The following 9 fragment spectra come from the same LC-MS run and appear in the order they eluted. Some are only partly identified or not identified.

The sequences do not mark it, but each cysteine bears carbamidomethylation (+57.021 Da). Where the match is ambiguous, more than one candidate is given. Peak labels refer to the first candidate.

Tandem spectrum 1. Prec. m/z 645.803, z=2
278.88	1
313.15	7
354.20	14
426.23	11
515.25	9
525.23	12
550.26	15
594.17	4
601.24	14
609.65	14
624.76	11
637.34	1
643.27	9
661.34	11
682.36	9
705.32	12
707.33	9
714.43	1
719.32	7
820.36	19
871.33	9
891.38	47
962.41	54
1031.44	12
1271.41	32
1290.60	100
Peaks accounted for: 705.32 = y8 | 820.36 = y9 | 891.38 = y10 | 962.41 = y11 | 1290.60 = parent
ID: ASGLAADGNSGAGSR
Reliability: strong
Lower-ranked matches: -
Bond coverage: 4 of 14 | Organism: Periconia digitata

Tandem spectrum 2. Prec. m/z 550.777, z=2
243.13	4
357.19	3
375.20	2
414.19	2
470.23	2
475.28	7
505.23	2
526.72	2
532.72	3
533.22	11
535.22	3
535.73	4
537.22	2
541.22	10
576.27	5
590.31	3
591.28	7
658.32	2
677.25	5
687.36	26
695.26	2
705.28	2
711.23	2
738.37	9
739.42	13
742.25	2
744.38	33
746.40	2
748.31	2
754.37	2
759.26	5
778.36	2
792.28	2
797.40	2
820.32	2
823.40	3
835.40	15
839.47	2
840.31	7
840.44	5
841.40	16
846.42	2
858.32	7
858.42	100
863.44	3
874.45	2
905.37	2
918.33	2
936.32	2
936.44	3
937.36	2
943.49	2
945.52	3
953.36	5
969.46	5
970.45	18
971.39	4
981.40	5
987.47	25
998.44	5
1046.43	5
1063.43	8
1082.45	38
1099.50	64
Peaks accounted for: 475.28 = y5 | 590.31 = y6 | 687.36 = y7 | 744.38 = y8 | 858.42 = y9 | 987.47 = y10 | 243.13 = b2 | 414.19 = b4 | 841.40 = y9-17 | 969.46 = y10-18 | 970.45 = y10-17 | 778.36 = b8-18 | 835.40 = b9-18 | 936.44 = b10-18
ID: LENGPDGLGTK
Reliability: very strong
Lower-ranked matches: -
Bond coverage: 6 of 10 | Organism: Periconia digitata

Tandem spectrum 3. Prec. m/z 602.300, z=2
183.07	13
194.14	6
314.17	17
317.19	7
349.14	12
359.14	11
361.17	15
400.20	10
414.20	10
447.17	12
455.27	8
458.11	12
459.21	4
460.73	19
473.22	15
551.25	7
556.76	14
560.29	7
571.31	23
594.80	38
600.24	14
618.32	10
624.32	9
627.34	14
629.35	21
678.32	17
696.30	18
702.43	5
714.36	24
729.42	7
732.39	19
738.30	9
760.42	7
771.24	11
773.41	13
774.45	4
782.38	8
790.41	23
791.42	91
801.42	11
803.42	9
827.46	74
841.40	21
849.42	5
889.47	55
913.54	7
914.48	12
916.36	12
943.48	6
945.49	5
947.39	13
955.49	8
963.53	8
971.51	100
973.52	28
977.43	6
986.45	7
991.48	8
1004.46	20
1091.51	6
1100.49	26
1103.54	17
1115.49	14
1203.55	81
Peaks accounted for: 455.27 = y4 | 627.34 = y6 | 314.17 = y6^2 | 714.36 = y7 | 827.46 = y8 | 914.48 = y9 | 971.51 = y10 | 359.14 = b4-18
ID: TMGSLSATPNPK
Reliability: strong
Lower-ranked matches: -
Bond coverage: 6 of 11 | Organism: Periconia digitata

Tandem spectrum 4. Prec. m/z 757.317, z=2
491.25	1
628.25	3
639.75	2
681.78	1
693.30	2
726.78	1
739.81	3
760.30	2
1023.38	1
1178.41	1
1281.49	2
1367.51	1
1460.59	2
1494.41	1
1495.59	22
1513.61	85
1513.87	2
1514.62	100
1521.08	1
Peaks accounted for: -
ID: no reliable match

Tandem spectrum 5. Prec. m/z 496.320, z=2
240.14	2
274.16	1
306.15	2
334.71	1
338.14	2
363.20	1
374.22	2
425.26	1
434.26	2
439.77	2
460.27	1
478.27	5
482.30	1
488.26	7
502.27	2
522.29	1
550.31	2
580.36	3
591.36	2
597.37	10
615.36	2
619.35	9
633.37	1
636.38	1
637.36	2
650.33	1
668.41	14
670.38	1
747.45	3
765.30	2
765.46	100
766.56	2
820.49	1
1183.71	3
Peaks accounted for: 597.37 = y5 | 668.41 = y6 | 334.71 = y6^2 | 765.46 = y7 | 439.77 = y8^2 | 633.37 = b6 | 747.45 = y7-18 | 374.22 = y7-18^2 | 615.36 = b6-18 | 619.35 = internal PAHTVL
ID: LLPAHTVLK
Reliability: strong
Lower-ranked matches: -
Bond coverage: 5 of 8 | Organism: Periconia digitata

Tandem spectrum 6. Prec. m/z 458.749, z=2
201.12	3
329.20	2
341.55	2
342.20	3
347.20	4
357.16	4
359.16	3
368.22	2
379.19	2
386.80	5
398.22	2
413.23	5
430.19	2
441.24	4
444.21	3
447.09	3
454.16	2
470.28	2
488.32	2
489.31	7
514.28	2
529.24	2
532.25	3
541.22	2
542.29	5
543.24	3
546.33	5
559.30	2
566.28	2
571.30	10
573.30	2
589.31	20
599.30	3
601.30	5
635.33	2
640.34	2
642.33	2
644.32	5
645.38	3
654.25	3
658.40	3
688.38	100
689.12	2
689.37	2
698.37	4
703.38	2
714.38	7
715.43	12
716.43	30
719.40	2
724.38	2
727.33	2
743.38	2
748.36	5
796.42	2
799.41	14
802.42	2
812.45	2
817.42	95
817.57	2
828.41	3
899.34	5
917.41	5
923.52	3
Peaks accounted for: 347.20 = y3 | 589.31 = y5 | 688.38 = y6 | 817.42 = y7 | 571.30 = y5-18 | 799.41 = y7-18
ID: VEVEIAEK
Reliability: weak
Lower-ranked matches: -

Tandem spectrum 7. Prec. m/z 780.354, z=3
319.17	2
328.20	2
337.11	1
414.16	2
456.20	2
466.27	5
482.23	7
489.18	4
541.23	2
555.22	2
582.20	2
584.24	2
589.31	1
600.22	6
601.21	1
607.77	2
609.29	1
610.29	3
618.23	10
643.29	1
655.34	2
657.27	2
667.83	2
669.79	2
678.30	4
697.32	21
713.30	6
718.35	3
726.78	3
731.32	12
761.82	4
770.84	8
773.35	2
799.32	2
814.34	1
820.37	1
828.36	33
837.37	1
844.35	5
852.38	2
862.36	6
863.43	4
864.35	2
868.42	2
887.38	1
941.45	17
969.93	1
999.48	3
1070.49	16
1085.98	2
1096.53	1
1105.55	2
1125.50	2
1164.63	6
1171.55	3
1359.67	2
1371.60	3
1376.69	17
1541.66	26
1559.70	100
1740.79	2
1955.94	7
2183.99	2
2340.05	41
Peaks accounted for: -
ID: unidentified
Several fragments fit a peptide of similar m/z: ADSNTEIMSQYGSR (2+), giving 482.23 = y4 | 610.29 = y5 | 731.32 = b7 | 828.36 = y7 | 862.36 = b8 | 941.45 = y8 | 1070.49 = y9 | 1171.55 = y10

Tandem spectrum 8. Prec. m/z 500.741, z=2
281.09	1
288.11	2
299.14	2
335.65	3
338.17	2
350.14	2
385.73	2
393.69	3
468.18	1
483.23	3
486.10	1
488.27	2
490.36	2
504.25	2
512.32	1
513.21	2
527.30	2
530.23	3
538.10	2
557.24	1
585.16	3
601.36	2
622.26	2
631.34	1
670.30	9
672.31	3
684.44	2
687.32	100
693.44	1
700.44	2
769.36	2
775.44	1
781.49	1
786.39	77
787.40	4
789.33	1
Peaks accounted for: -
ID: unidentified

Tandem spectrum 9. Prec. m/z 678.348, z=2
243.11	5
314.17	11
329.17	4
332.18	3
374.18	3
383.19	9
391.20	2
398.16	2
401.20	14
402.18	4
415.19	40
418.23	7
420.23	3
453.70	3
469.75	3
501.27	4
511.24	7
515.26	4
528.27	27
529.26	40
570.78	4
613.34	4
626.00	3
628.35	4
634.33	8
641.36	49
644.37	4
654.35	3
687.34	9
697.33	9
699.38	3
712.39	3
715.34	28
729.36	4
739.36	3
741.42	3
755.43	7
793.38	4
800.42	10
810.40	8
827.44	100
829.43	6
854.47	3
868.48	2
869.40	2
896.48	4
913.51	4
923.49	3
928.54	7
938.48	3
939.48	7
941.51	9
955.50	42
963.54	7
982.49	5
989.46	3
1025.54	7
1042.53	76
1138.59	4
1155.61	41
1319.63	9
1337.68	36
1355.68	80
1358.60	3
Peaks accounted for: -
ID: no confident match

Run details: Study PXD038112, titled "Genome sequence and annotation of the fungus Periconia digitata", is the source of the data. Organism(s): Periconia digitata. Sample details: strain: Y3 (CNCM I-4278); material: mycelium. Digestion of the proteins employed trypsin. Instrument: timsTOF Pro.